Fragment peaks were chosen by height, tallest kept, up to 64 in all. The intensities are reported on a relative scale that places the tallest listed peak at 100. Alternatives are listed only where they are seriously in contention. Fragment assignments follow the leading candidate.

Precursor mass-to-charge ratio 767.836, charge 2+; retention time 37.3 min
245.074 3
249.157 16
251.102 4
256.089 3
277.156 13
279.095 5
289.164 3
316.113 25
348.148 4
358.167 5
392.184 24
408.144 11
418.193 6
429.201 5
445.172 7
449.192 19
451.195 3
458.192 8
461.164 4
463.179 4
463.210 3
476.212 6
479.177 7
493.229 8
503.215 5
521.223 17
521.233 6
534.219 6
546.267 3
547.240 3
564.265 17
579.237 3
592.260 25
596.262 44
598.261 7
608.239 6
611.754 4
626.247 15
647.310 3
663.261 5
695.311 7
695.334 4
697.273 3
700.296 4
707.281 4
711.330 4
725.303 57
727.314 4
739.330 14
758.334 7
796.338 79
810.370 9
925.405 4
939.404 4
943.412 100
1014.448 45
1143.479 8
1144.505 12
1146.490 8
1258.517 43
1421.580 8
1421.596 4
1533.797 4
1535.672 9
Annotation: 289.164 (y2) | 449.192 (y3) | 596.262 (y4) | 725.303 (y5) | 796.338 (y6) | 943.412 (y7) | 1014.448 (y8) | 1143.479 (y9) | 1258.517 (y10) | 1421.580 (y11) | 277.156 (b2) | 392.184 (b3) | 521.223 (b4) | 592.260 (b5) | 739.330 (b6) | 810.370 (b7) | 939.404 (b8) | 579.237 (y4-NH3) | 925.405 (y7-H2O) | 463.210 (y7-H2O++) | 503.215 (b4-H2O) | 249.157 (a2) | 493.229 (a4) | 564.265 (a5) | 251.102 (internal YD-CO) | 279.095 (internal YD) | 316.113 (internal DEA) | 408.144 (internal YDE) | 463.179 (internal DEAF) | 479.177 (internal YDEA)
Assignment: LYDEAFAEFC[Carbamidomethyl]NR (very strong)
Modified residues: carbamidomethylation on C10
Matched intensity: 77%
Bond coverage: 10 of 11
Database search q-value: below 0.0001
From protein: Methyltransferase (CCNA_01069, A0A0H3C8J9)
Location: 94-105
Precursor neutral mass: 1533.657 Da
Residues the ladder does not order: N11-R12

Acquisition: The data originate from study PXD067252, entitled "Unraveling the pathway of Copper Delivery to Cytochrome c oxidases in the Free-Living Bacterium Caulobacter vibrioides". The sample under study is from Caulobacter vibrioides NA1000. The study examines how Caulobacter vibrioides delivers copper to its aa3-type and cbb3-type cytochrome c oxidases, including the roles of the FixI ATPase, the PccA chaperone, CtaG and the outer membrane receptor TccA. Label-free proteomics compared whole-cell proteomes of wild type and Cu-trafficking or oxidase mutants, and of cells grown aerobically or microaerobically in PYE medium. Enzyme used for proteolysis: trypsin. MS instrument: timsTOF Pro.